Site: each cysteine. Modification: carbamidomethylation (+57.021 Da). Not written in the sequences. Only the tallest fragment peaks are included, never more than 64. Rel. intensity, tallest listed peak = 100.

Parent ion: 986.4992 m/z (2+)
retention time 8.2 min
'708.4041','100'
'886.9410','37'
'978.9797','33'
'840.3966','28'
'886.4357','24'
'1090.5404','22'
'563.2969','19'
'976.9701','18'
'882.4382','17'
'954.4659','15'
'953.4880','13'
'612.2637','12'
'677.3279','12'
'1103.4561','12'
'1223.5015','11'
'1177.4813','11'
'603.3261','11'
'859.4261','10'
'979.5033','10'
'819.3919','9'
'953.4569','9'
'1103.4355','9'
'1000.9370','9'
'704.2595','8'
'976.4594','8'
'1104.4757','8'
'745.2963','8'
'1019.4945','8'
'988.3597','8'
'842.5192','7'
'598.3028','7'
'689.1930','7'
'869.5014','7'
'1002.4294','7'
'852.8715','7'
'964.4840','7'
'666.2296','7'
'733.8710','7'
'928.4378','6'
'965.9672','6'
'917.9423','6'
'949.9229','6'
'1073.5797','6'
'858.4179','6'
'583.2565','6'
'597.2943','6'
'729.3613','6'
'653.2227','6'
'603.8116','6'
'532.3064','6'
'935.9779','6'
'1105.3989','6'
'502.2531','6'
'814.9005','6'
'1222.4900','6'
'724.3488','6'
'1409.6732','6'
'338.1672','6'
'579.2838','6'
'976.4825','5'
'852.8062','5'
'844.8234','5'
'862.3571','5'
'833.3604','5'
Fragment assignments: y14^2 13C 886.9410; y6 840.3966; y14^2 886.4357; y8 1090.5404; y4 563.2969; b8 882.4382; y7 953.4880; y5 677.3279; b9 1019.4945; b6 597.2943; y15^2 935.9779; b12 1409.6732; b6-18 579.2838
Possible peptides:
  TVGPNQWVHLYNPQYR, probability 99%
Modified residues: none
Elemental formula: C91H130N26O24
Monoisotopic mass: 1970.9751 Da
Mass error: +4.4 ppm
Intensity explained: 28%
Backbone bonds with an ion: 8 of 15
Protein's organism: Acetivibrio thermocellus

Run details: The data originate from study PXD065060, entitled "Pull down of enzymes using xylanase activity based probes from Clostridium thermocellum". Derived from Acetivibrio thermocellus DSM 2360. The sample: strain: DSM 2360; material: secretome; medium: MTC medium with cellobiose. The protease used was trypsin. Acquired on timsTOF HT.